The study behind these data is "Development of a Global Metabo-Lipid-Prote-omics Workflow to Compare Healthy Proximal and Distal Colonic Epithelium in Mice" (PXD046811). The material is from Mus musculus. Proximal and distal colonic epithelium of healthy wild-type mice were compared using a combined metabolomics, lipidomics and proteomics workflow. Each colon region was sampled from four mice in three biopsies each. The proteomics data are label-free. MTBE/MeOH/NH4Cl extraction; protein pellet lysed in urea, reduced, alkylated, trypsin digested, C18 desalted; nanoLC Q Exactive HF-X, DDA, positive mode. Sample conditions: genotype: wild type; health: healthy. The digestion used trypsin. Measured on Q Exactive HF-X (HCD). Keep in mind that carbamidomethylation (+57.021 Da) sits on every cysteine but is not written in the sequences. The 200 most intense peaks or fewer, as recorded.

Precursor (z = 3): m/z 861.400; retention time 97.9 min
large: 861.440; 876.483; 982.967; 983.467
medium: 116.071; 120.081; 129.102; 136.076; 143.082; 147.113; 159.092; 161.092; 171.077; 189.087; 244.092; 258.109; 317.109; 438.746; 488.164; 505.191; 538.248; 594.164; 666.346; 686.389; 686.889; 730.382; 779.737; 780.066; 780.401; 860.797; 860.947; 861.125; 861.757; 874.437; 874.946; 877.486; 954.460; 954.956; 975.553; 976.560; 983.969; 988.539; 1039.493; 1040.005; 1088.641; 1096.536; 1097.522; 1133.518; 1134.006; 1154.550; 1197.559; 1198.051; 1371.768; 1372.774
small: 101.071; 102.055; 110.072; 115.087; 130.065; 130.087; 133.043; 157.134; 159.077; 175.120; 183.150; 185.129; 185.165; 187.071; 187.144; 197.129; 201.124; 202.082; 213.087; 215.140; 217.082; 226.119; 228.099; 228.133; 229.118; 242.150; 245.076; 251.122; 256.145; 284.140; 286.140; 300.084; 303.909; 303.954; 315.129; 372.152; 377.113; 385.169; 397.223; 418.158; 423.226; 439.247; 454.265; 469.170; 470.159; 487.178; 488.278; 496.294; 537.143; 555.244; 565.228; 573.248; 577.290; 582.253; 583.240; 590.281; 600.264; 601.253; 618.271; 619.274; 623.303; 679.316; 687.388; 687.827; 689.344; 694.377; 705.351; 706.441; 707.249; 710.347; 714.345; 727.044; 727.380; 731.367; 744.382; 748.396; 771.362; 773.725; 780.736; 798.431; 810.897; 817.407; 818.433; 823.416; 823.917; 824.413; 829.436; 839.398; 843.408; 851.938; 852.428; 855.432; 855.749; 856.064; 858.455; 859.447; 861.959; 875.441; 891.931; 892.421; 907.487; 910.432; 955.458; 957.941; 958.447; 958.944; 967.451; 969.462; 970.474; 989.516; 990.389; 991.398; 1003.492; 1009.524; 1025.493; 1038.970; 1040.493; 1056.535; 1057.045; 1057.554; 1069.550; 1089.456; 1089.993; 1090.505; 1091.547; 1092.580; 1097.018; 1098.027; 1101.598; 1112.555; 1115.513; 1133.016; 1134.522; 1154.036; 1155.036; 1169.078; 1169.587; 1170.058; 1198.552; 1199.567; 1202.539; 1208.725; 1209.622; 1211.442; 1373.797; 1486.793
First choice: STSNDLGCTCDPWIVPIKDFEK [0.99]
Modifications: only the fixed ones; Chemical formula: C112H172N28O38S2; Calculated monoisotopic mass: 2581.1829 Da; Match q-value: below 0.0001; Protein match: Ectonucleotide pyrophosphatase/phosphodiesterase family member 1 (Enpp1, P06802); Protein positions: 600-621; Precursor neutral mass: 2581.178 Da
Assigned peaks: imm. E = 102.055; imm. F = 120.081; y1-H2O+ = 129.102; y1-NH3+ = 130.087; imm. C(cam) = 133.043; y1+ = 147.113; imm. W = 159.092; a2+ = 161.092; b2-H2O+ = 171.077; b2+ = 189.087; internal-VP = 197.129; internal-DL-CO = 201.124; internal-SN = 202.082; internal-DP = 213.087; internal-DL = 229.118; internal-PW-CO = 256.145; b3-H2O+ = 258.109; internal-PW = 284.140; internal-DLG = 286.140; internal-SND = 317.109; b4-H2O+ = 372.152; internal-TCD = 377.113; internal-PWI = 397.223; internal-TSND = 418.158; y3+ = 423.226; y7++ = 438.746; y7++ M+1 = 439.247; internal-PIKD = 454.265; b5-H2O+ = 487.178; b5-NH3+ = 488.164; y8++ = 488.278; internal-PWIV = 496.294; b5+ = 505.191; internal-CTCD = 537.143; y4+ = 538.248; a6+ = 590.281; b6-H2O+ = 600.264; b6-NH3+ = 601.253; b6+ = 618.271; b6+ M+1 = 619.274; y5+ = 666.346; y11++ = 686.389; y11++ M+1 = 686.889; y11++ M+2 = 687.388; internal-PIKDFE = 730.382; y13++ = 823.917; y13++ M+1 = 824.413; y7-NH3+ = 859.447; y14++ = 874.437; y14++ M+1 = 874.946; y14++ M+2 = 875.441; y7+ = 876.483; y7+ M+1 = 877.486; y15++ = 954.460; y15++ M+1 = 954.956; y15++ M+2 = 955.458; y8+ = 975.553; y8+ M+1 = 976.560; y16++ = 982.967; y16++ M+1 = 983.467; y16++ M+2 = 983.969; y9+ = 1088.641; y18++ = 1097.018; y18++ M+1 = 1097.522; y18++ M+2 = 1098.027; b20++ = 1154.036; y20++ = 1197.559; y20++ M+1 = 1198.051; y20++ M+2 = 1198.552; b11+ = 1211.442; y11+ = 1371.768; y11+ M+1 = 1372.774; y12+ = 1486.793